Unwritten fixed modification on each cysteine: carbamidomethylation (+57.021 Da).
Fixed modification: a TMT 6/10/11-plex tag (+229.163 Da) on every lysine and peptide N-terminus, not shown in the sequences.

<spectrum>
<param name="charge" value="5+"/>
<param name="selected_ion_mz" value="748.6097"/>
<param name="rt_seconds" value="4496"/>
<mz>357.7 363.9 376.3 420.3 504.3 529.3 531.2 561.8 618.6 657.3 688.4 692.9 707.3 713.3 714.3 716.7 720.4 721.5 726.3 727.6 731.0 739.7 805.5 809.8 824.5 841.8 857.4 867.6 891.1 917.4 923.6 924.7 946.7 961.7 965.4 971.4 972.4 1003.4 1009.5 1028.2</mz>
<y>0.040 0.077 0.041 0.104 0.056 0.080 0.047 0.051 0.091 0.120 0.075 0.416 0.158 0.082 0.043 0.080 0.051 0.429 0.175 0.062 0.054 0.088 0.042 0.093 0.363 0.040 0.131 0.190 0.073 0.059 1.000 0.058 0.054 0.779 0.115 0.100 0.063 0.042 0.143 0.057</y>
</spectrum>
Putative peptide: SVLQSINPAEPHRECPNPKPDEAPLQK (probable)
Mods: only the fixed ones | Chemical formula: C155[13C]12H271N42[15N]3O49S | Theoretical neutral mass: 3738.0132 Da | Error: -0.3 ppm | Matched intensity: 58% | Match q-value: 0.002 | Protein: Semaphorin-7A (Sema7a, Q9QUR8) | Residues: 525-551 | Organism: Mus musculus | Neutral mass: 3738.012 Da
Marked peaks: 376.3 -> y1, 504.3 -> y2, 357.7 -> y4++, 824.5 -> y17+++, 867.6 -> y18+++, 923.6 -> y20+++, 961.7 -> y21+++, 529.3 -> b3, 657.3 -> b4, 857.4 -> b6, 971.4 -> b7, 1009.5 -> b23+++, 726.3 -> b5-H2O, 965.4 -> b15-H2O++, 972.4 -> b7 isotope

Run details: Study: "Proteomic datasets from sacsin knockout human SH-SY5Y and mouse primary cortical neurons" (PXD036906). This one is from Mus musculus. For digestion, trypsin was used. Frag. method: CID. Low-resolution MS/MS; allow 0.5 m/z on fragment masses.